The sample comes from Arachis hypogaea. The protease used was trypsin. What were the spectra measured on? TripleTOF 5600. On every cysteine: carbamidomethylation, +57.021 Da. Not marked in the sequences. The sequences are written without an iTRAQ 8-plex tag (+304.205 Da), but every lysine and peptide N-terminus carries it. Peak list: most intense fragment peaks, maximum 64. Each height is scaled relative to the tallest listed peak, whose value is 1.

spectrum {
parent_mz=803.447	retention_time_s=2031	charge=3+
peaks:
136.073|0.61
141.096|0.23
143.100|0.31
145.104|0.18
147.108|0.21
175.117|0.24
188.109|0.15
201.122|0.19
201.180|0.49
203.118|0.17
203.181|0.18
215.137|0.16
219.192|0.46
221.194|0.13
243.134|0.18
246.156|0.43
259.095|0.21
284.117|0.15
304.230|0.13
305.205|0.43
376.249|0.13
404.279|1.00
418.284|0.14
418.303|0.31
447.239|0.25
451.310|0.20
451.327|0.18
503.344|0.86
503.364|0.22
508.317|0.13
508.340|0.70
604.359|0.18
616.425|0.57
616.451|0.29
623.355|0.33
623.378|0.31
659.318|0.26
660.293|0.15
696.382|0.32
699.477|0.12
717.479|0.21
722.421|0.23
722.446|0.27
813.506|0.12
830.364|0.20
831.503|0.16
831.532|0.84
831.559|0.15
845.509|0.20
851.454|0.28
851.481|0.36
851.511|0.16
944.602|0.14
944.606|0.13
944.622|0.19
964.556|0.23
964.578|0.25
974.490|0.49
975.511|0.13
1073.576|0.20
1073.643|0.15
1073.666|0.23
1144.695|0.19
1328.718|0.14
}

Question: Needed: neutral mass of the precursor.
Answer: Applying (m/z − 1.00728) × 3 yields 2407.319 Da.

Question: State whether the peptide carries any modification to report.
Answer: None to report.

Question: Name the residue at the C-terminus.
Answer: Residue: lysine (K).

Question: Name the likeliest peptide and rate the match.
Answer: VVITNLEANSVIEVDGK
Estimated probability: 0.99

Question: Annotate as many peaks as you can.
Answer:
| m/z | ion |
|---|---|
| 404.28 | b1 |
| 503.34 | b2 |
| 831.53 | b5 |
| 508.34 | y2 |
| 616.43 | b3 |
| 246.16 | y2-NH3++ |
| 851.48 | y5 |
| 623.36 | y3 |
| 722.45 | y4 |
| 964.56 | y6 |
| 717.48 | b4 |
| 451.31 | y1 |
| 1144.70 | b8 |
| 1073.64 | b7 |
| 1328.72 | b10-NH3 |
| 944.61 | b6 |
| 813.51 | b5-H2O |
| 699.48 | b4-H2O |